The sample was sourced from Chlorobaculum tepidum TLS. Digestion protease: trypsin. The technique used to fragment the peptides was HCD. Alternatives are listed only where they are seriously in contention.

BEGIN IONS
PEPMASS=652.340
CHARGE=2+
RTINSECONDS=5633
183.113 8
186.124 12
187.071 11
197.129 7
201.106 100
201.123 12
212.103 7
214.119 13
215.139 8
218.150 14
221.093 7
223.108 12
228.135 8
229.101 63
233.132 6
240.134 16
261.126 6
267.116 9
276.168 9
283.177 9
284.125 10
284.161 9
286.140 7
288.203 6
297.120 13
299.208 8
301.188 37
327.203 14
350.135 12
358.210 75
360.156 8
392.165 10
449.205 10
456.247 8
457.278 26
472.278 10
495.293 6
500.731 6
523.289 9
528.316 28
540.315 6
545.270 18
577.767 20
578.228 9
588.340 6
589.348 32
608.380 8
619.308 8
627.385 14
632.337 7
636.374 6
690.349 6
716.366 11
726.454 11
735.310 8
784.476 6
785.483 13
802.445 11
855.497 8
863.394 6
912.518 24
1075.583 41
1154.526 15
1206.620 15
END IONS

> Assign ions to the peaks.
- 301.188: y3+
- 358.210: y4+
- 457.278: y5+
- 528.316: y6+
- 627.385: y7+
- 726.454: y8+
- 855.497: y9+
- 912.518: y10+
- 1075.583: y11+
- 1206.620: y12+
- 229.101: b2+
- 392.165: b3+
- 578.228: b5+
- 186.124: y2-H2O+
- 283.177: y3-H2O+
- 284.161: y3-NH3+
- 201.106: a2+
- 187.071: int GE
- 212.103: int GPG
- 221.093: int YG
- 228.135: int AVG
- 286.140: int GEV
- 327.203: int VAVG
- 350.135: int YGE
- 449.205: int YGEV

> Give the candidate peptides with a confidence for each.
1. PMYGEVVAVGPGK (prob. 99%)

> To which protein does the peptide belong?
Co-chaperonin GroES (groES, Q8KF03), residues 35 to 47.

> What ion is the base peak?
m/z 201.106 is identified as a2+, representing the first 2 residues (PM), charge 1+, minus CO.

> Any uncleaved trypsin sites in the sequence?
There are none.

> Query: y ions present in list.
y3, y4, y5, y6, y7, y8, y9, y10, y11 and y12.